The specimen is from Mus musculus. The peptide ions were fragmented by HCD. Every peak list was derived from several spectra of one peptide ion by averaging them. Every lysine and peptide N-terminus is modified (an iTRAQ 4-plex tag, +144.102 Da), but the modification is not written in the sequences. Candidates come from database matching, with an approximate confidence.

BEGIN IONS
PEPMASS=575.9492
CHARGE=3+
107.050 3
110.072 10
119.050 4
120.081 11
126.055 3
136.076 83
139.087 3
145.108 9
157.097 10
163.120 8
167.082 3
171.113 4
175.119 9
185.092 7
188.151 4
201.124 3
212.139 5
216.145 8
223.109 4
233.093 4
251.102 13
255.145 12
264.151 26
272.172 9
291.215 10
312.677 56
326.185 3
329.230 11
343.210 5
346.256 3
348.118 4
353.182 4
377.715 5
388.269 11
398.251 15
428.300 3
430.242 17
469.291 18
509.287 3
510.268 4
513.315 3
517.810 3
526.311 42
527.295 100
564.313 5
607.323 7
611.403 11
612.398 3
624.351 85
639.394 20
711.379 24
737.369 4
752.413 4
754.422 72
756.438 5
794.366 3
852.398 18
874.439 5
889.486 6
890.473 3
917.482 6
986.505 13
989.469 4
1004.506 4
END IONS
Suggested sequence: ALS[+79.9663]AGLDYSPPSAPR
Reliability: confident
Close rivals: none
Calculated monoisotopic mass: 1724.8257 Da; Intensity explained: 84%; Cleavages seen: 11 of 14
Fragment matches: 136.076 = immonium Y, 145.108 = tag ion, 157.097 = int SP-CO, 167.082 = int SP-H2O, 171.113 = int GL, 175.119 = y(1), 185.092 = int SP, 188.151 = a(1), 216.145 = b(1), 223.109 = int YS-CO, 233.093 = int YS-H2O, 251.102 = int YS, 255.145 = y(2)-NH3, 264.151 = y(5)(2+), 272.172 = y(2), 312.677 = y(6)(2+), 326.185 = y(3)-NH3, 329.230 = b(2), 343.210 = y(3), 353.182 = int PPSA, 398.251 = b(3)-H3PO4, 430.242 = y(4), 469.291 = b(4)-H3PO4, 509.287 = y(5)-H2O, 510.268 = y(5)-NH3, 526.311 = b(5)-H3PO4, 527.295 = y(5), 607.323 = y(6)-NH3, 624.351 = y(6), 639.394 = b(6)-H3PO4, 711.379 = y(7), 737.369 = b(6), 754.422 = b(7)-H3PO4, 852.398 = b(7), 874.439 = y(8), 917.482 = b(8)-H3PO4, 989.469 = y(9), 1004.506 = b(9)-H3PO4